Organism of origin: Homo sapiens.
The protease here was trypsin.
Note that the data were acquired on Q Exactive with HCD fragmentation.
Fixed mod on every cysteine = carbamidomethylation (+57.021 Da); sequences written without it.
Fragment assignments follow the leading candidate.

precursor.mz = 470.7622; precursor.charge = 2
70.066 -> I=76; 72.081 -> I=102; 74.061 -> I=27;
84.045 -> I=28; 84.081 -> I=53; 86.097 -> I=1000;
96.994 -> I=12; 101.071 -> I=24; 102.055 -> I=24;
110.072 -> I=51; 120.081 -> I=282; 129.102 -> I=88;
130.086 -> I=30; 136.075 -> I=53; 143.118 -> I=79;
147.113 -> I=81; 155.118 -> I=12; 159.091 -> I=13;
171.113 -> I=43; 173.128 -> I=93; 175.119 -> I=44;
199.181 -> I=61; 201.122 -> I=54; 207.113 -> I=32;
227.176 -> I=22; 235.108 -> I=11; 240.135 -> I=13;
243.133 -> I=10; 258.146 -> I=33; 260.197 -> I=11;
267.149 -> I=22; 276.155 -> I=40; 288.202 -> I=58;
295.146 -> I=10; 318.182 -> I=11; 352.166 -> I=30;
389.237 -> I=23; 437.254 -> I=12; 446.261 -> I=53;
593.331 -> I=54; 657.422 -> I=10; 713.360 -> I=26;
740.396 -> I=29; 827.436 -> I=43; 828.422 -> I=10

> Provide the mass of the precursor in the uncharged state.
Taking the proton mass 1.00728 off the m/z and then multiplying by 2 gives 939.510 Da.

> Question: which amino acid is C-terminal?
Lysine, i.e. K.

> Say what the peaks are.
147.113 [y1]; 276.155 [y2]; 389.237 [y3]; 446.261 [y4]; 593.331 [y5]; 740.396 [y6]; 827.436 [y7]; 201.122 [b2]; 129.102 [y1-H2O]; 130.086 [y1-NH3]; 258.146 [y2-H2O]; 173.128 [a2]; 143.118 [internal-GL-CO]; 171.113 [internal-GL]; 207.113 [internal-SF-CO]; 235.108 [internal-SF]; 243.133 [internal-LE]; 267.149 [internal-FF-CO]; 295.146 [internal-FF]; 318.182 [internal-FGL]; 352.166 [internal-FFG]; 84.045 [imm(E-H2O)]; 84.081 [imm(K-NH3)]; 86.097 [imm(L/I)]; 102.055 [imm(E)]; 120.081 [imm(F)]

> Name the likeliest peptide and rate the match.
LSFFGLEK, near certain